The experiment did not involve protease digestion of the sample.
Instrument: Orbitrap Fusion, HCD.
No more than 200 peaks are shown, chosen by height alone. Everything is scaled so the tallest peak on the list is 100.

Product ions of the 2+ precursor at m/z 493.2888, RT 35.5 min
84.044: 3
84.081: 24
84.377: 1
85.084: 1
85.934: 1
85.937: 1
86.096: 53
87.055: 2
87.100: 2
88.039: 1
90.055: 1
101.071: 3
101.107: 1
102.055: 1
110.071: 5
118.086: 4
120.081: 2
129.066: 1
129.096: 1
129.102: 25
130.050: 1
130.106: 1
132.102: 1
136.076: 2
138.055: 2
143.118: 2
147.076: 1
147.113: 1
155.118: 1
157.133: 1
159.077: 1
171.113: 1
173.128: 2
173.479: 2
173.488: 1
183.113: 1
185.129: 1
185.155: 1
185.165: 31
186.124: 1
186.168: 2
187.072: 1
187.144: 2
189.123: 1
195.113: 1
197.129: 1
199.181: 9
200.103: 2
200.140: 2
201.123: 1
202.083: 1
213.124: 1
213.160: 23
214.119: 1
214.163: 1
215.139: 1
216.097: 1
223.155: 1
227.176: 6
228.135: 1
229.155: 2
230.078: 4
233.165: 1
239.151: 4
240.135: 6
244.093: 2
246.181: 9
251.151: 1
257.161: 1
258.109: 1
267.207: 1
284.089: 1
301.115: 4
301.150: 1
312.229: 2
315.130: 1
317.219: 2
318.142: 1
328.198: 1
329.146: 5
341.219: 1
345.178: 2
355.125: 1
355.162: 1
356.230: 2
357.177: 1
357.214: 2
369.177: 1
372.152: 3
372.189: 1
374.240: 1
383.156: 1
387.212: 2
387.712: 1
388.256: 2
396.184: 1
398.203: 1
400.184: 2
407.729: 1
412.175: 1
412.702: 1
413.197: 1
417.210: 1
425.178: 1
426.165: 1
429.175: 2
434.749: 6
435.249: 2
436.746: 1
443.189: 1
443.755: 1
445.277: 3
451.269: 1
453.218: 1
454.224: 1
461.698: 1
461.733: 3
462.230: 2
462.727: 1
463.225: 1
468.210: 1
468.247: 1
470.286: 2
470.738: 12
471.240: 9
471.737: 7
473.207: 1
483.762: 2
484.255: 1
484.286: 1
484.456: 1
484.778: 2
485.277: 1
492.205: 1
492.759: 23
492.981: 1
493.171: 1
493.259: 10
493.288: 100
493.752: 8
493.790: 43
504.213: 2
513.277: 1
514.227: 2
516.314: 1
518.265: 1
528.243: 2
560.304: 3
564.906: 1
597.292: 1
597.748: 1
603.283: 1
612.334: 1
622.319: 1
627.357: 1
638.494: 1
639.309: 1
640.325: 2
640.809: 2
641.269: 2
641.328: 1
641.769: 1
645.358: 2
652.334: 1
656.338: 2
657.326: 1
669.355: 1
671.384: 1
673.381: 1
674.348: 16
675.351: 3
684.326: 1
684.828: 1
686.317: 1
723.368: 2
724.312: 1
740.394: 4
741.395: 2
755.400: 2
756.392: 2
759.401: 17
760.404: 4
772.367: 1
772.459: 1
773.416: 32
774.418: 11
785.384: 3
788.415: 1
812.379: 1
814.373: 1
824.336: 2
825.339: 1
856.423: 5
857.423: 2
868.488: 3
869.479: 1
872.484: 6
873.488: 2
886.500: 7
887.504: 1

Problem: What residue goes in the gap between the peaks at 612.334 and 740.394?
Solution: Spacing 128.060 -> glutamine (Q), residue mass 128.059.

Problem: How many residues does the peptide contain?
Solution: It has 9 residues.

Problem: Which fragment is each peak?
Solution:
84.04,Imm-Q-NH3
84.08,Imm-K-NH3
85.08,Imm-K-NH3 iso1
86.10,Imm-L/I
87.06,Imm-N
87.10,Imm-L/I iso1
88.04,Imm-D
101.07,Imm-Q
101.11,Imm-K
118.09,y1
159.08,int(DA-CO)
185.17,a2
186.12,int(VN-CO)
186.17,a2 iso1
187.07,int(DA)
200.10,int(AQ)
202.08,int(ND-CO)
213.16,b2
214.12,int(VN)
214.16,b2 iso1
229.16,y2-NH3
230.08,int(ND)
246.18,y2
257.16,int(QK)
301.12,int(NDA)
312.23,b3
315.13,int(DAQ)
328.20,int(AQK)
329.15,int(VND)
356.23,y3-H2O
357.21,y3-NH3
374.24,y3
387.21,y7^2
387.71,y7^2 iso1
400.18,int(VNDA)
429.18,int(NDAQ)
434.75,b8^2
435.25,b8^2 iso1
443.76,y8^2
445.28,y4
484.29,p-H2O^2
484.78,p-NH3^2
485.28,p-NH3^2 iso1
493.29,p^2
493.79,p^2 iso1
560.30,y5
612.33,b6
656.34,y6-H2O
657.33,y6-NH3
674.35,y6
675.35,y6 iso1
723.37,b7-NH3
740.39,b7
741.40,b7 iso1
755.40,y7-H2O
756.39,y7-NH3
773.42,y7
774.42,y7 iso1
868.49,b8
869.48,y8-NH3
886.50,y8
887.50,y8 iso1

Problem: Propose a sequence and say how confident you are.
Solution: VLVNDAQKV
How sure: 99%
Other contenders: none found